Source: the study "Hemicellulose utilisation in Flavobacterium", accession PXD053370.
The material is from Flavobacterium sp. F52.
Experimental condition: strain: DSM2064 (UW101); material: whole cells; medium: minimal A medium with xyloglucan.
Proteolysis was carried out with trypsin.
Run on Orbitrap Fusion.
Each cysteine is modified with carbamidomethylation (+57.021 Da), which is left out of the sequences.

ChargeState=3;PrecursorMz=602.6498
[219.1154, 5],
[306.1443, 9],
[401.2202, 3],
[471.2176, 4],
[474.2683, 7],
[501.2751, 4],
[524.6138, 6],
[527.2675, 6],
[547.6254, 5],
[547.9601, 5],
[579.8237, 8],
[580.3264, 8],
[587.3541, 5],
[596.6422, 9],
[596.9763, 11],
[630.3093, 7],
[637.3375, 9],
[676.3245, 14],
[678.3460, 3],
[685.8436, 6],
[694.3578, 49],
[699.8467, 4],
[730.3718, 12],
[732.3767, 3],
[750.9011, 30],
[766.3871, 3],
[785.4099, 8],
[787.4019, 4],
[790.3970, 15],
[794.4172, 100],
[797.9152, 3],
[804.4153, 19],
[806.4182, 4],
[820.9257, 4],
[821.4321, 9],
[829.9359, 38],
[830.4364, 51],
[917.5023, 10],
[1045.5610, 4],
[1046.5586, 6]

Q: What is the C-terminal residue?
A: Lysine, K.

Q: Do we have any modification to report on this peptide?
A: Nope.

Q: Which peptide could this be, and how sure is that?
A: FASINDLQIKEEDRK, confident

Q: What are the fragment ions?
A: 794.4172: y13(2+) | 830.4364: y14(2+) 13C | 694.3578: y11(2+) | 829.9359: y14(2+) | 750.9011: y12(2+) | 804.4153: y6 | 676.3245: y5 | 596.9763: parent-17(3+) | 917.5023: y7 | 821.4321: y14-17(2+) | 637.3375: y10(2+) | 596.6422: parent-18(3+) | 306.1443: b3 | 785.4099: y13-18(2+) | 580.3264: y9(2+) 13C | 579.8237: y9(2+) | 685.8436: b12-18(2+) | 219.1154: b2 | 1045.5610: y8 | 820.9257: y14-18(2+) | 471.2176: internal-NDLQ | 401.2202: b4-18